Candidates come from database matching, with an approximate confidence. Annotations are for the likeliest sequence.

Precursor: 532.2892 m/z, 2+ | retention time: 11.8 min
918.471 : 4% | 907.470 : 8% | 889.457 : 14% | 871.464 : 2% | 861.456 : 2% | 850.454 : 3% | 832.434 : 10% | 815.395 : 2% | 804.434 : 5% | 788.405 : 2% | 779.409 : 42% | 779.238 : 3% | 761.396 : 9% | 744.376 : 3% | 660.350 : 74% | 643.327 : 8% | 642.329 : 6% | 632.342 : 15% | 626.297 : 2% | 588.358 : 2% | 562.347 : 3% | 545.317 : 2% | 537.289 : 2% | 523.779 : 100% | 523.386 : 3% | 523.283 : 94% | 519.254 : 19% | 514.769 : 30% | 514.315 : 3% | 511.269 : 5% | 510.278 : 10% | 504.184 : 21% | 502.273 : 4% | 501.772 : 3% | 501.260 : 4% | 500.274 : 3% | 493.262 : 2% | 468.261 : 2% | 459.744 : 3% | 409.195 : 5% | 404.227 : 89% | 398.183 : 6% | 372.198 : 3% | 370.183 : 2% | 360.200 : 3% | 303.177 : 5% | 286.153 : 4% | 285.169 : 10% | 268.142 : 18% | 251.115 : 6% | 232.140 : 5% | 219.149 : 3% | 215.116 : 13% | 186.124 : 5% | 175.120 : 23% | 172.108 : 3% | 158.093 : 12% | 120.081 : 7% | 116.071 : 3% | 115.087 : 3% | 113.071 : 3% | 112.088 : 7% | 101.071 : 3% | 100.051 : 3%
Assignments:
175.120,y1
232.140,y2
303.177,y3
404.227,y4
519.254,y5
632.342,y6
779.409,y7
468.261,y8 2+
285.169,b2
545.317,b4
660.350,b5
761.396,b6
832.434,b7
889.457,b8
158.093,y1-NH3
215.116,y2-NH3
286.153,y3-NH3
459.744,y8-NH3 2+
268.142,b2-NH3
643.327,b5-NH3
744.376,b6-NH3
372.198,b6-H2O 2+
101.071,a1
861.456,a8
523.283,precursor-H2O 2+
523.779,precursor-NH3 2+
112.088,R-NH3 immonium
120.081,F immonium
Interpretation: QRFLDTAGR
Estimated confidence: 99%
Calculated mass: 1062.5570 Da | Explained intensity: 77% | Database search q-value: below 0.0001 | Neutral mass: 1062.564 Da | Order not shown by the fragments: none

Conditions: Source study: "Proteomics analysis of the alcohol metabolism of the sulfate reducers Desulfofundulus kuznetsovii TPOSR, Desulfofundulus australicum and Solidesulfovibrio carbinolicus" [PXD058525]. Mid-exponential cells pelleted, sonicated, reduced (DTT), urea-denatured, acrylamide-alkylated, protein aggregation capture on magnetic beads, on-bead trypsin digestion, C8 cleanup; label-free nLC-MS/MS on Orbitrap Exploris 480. The sample: material: cells; genotype: wild type; treatment: electron donor: ethanol; dose: 20 mM; medium: sulfate basal medium with cobalt and vitamin B12; time: mid-exponential phase. Proteins were digested with trypsin. Note that the data were acquired on Orbitrap Exploris 480 with HCD fragmentation.